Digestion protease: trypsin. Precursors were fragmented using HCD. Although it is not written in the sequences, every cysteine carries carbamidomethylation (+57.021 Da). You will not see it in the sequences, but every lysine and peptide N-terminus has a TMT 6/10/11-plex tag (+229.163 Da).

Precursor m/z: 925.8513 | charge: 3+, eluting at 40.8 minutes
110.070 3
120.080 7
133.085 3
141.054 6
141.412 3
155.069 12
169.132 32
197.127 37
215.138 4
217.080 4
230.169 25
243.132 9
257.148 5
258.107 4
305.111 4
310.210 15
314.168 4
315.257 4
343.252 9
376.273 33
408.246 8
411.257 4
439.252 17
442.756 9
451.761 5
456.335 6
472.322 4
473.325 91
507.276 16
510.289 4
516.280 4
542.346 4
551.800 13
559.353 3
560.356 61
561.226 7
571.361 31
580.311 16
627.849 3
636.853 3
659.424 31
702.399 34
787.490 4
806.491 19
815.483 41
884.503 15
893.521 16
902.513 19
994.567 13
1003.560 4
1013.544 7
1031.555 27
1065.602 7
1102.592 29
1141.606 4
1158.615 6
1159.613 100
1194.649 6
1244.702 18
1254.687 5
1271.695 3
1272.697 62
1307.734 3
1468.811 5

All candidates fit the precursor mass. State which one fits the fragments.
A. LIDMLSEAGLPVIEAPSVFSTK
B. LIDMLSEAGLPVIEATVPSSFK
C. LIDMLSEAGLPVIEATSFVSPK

It's C: LIDMLSEAGLPVIEATSFVSPK.

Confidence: 99%
Identified fragments: y1 376.27, y2 473.33, y3 560.36, y4 659.42, y5 806.49, y6 893.52, y7 994.57, y8 1065.60, y9 1194.65, y10 1307.73, b1 343.25, b2 456.34, b3 571.36, b4 702.40, b5 815.48, b6 902.51, b7 1031.56, b8 1102.59, b9 1159.61, b10 1272.70, b12 1468.81, y3-H2O 542.35, b6-H2O 884.50, b7-H2O 1013.54, b9-H2O 1141.61, b10-H2O 1254.69, a1 315.26, a5 787.49, a7 1003.56, a10 1244.70, int. PV-CO 169.13, int. PV 197.13, int. IE-CO 215.14, int. SE 217.08, int. IE 243.13, int. EAG 258.11, int. LPV 310.21, int. IEA 314.17, int. PVIE 439.25, int. PVIEA 510.29, immonium F 120.08, tag ion 230.17